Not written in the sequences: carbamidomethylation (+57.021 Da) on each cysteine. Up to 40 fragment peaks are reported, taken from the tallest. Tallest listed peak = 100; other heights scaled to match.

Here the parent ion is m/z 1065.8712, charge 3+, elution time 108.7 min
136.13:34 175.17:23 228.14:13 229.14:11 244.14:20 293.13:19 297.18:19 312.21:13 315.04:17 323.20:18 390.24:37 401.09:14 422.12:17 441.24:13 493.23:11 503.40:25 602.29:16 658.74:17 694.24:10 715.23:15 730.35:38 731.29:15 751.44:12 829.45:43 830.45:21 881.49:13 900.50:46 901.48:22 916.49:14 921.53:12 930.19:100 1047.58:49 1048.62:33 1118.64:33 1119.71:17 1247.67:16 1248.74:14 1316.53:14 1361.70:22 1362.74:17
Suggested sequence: ALANANM[Oxidation]TIGDIDLYEINEAFAVQVLGSAR (confidence 0.90)
Modifications: oxidation on M7
Molecular formula: C139H223N37O47S
Theoretical neutral mass: 3194.5918 Da
Precursor error: -0.0 ppm
Share of listed intensity explained: 63%
Bonds covered: 14 of 29
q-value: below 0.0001
Measured neutral mass: 3194.592 Da
Order taken from the database: A1-A5, N6-I9, G10-D13, L14-I17, G27-A29
Peak annotations: Imm-Y at 136.13, y(1) at 175.17, a(3) or y(2)-H2O at 228.14, y(4) at 390.24, b(5) at 441.24, y(5) at 503.40, y(6) at 602.29, y(7) at 730.35, y(7) isotope at 731.29, y(8) at 829.45, y(8) isotope at 830.45, y(9) at 900.50, y(9) isotope at 901.48, b(9) at 916.49, y(10) at 1047.58, y(10) isotope at 1048.62, y(11) at 1118.64, y(11) isotope at 1119.71, y(12) at 1247.67, y(12) isotope at 1248.74, b(13) at 1316.53, y(13) at 1361.70, y(13) isotope at 1362.74

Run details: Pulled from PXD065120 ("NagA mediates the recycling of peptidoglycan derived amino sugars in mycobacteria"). Organism: Mycolicibacterium smegmatis. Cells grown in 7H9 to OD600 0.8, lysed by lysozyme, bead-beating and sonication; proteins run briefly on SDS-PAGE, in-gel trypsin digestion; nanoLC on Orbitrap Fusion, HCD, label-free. Sample conditions: material: whole cells; medium: Middlebrook 7H9; time: mid-exponential phase (OD600 0.8); genotype: nagA deletion mutant. Proteolysis: trypsin. Mass spectrometer used: Orbitrap Fusion. Low-resolution MS/MS; allow 0.5 m/z on fragment masses.